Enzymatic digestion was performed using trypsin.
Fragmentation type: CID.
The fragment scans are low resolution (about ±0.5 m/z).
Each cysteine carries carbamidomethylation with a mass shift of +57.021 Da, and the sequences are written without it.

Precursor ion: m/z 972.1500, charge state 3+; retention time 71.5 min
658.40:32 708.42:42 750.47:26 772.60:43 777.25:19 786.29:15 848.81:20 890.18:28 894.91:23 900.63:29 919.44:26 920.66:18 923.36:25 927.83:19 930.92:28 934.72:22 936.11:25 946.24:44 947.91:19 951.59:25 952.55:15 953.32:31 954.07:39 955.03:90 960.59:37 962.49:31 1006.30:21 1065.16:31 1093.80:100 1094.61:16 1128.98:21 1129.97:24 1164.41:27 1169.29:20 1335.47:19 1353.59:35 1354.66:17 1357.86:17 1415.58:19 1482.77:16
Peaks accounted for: 777.25 (y7+), 1415.58 (y13+), 708.42 (y13++), 772.60 (y14++ +K), 894.91 (y17++ +GTS), 951.59 (y18++ +L), 1065.16 (y20++ +VQ), 1093.80 (y21++ +G), 1128.98 (y22++ +A), 1164.41 (y23++ +A), 658.40 (b7+), 786.29 (b9+ +AG), 750.47 (b16++), 919.44 (b19++ +PQI), 955.03 (b20++ +A), 1335.47 (b27++), 946.24 (b20-H2O++)
Ranking:
1. [Acetyl]-MEAAAAAAGVQLGTSKPQIATQAEMAEAR, highly likely
Modified residues: acetylation on the N-terminus | Elemental formula: C121H204N36O43S2 | Precursor error: -1.5 ppm | Matched intensity: 52% | Measured neutral mass: 2913.428 Da | Order not shown by the fragments: M1-A6, V10-Q11, G13-S15, P17-I19, T21-Q22, A23-E27, A28-R29